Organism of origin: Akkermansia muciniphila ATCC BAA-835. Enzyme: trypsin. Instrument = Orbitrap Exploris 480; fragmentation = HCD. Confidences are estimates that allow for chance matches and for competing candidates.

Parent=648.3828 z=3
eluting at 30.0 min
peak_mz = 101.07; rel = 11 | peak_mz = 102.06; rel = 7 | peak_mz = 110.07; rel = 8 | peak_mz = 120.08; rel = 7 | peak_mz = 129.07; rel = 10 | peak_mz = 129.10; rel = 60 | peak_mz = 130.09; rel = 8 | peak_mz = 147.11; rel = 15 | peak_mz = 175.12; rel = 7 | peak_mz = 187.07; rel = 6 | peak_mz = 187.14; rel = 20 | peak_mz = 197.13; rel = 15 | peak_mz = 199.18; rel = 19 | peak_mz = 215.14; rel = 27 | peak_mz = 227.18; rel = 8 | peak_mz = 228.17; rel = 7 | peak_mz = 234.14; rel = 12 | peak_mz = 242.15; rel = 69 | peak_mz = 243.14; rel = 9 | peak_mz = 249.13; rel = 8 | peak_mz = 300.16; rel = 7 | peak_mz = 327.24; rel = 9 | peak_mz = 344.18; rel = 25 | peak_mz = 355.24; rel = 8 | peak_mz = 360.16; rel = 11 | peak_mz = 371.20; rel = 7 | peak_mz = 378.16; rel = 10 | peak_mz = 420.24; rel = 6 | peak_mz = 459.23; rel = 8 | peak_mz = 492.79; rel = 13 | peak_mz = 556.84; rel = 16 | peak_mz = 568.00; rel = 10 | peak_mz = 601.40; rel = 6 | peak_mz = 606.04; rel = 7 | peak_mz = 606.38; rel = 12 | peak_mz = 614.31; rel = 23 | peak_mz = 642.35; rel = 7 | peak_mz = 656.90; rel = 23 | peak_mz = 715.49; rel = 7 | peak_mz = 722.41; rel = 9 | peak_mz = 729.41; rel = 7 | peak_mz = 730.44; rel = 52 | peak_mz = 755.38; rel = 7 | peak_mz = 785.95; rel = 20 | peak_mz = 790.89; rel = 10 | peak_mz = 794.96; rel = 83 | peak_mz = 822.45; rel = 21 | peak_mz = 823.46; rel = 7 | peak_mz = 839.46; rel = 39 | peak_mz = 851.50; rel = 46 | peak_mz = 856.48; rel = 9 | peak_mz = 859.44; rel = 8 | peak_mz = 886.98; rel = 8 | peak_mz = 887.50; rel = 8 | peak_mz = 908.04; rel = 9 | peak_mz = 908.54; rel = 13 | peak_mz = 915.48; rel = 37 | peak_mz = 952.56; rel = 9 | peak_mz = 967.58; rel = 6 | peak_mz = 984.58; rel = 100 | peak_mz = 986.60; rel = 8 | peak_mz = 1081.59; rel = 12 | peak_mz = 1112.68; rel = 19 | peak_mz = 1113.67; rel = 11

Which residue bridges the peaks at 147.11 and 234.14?
The gap is 87.03, which matches serine (S), residue mass 87.03.

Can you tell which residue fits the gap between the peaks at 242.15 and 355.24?
The two peaks differ by 113.09; this matches leucine or isoleucine (L/I), residue mass 113.08.

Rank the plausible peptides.
GALIEFTVKPGDRVLISK (confidence 0.99)

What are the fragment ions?
* 101.07 = a2
* 102.06 = imm(E)
* 120.08 = imm(F)
* 129.07 = b2
* 129.10 = y1-H2O
* 130.09 = y1-NH3
* 147.11 = y1
* 199.18 = int LI-CO
* 215.14 = int IE-CO
* 227.18 = int LI
* 228.17 = int VK
* 234.14 = y2
* 242.15 = b3
* 243.14 = int IE
* 249.13 = int FT
* 327.24 = a4
* 355.24 = b4
* 360.16 = int EFT-H2O
* 378.16 = int EFT
* 492.79 = y9^2
* 556.84 = y10^2
* 568.00 = y15^3
* 606.38 = y11^2
* 656.90 = y12^2
* 715.49 = y6
* 730.44 = y13^2
* 785.95 = y14-H2O^2
* 794.96 = y14^2
* 851.50 = y15^2
* 908.04 = y16^2
* 908.54 = y16^2+i
* 984.58 = y9
* 1112.68 = y10